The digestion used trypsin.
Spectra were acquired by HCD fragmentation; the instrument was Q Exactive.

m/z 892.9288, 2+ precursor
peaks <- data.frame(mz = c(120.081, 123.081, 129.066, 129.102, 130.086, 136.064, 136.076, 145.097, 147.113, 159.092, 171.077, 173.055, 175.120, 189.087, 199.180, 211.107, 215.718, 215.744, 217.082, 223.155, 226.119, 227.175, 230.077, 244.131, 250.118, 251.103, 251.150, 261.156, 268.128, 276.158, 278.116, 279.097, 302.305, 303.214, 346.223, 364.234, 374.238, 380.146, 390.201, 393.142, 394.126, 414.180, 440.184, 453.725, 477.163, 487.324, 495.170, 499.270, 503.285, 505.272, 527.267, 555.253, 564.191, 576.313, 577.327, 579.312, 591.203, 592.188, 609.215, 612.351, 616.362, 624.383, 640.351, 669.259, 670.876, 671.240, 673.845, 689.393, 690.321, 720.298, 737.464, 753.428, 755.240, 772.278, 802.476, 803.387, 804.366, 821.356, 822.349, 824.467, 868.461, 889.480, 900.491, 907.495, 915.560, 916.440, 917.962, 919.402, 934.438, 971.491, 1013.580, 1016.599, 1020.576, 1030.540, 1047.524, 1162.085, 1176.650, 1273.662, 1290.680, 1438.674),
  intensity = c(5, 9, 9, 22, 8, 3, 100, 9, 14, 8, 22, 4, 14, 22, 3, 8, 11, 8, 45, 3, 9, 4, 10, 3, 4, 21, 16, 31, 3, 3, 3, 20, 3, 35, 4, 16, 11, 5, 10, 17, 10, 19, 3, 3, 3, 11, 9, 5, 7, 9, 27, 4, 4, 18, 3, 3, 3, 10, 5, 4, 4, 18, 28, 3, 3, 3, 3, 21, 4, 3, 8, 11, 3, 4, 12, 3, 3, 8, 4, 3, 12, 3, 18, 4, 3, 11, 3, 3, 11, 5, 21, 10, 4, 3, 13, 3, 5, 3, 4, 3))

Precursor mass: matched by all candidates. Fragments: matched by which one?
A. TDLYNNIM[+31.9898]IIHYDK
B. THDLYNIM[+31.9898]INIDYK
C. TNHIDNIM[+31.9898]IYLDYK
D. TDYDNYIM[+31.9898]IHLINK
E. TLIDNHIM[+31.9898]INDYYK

Option D: TDYDNYIM[+31.9898]IHLINK. Matched b and y ions: 2 for A, 1 for B, 1 for C, 15 for D and 1 for E.

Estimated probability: 90%
Explained peaks: y1-18 (129.10); y1-17 (130.09); Imm-Y (136.08); y1 (147.11); a2 (189.09); b2 (217.08); y2-17 (244.13); y2 (261.16); IHL internal (364.23); y3 (374.24); b3 (380.15); YDN internal (393.14); DYD internal (394.13); M[+31.9898]IH internal (414.18); YIM[+31.9898] internal (440.18); b4-18 (477.16); y4 (487.32); b4 (495.17); IM[+31.9898]IH internal (527.27); b5-18 (591.20); b5-17 (592.19); b5 (609.22); y5 (624.38); y6 (737.46); b6 (772.28); y7 (900.49); y8 (1013.58); y9 (1176.65); y10-17 (1273.66); y10 (1290.68)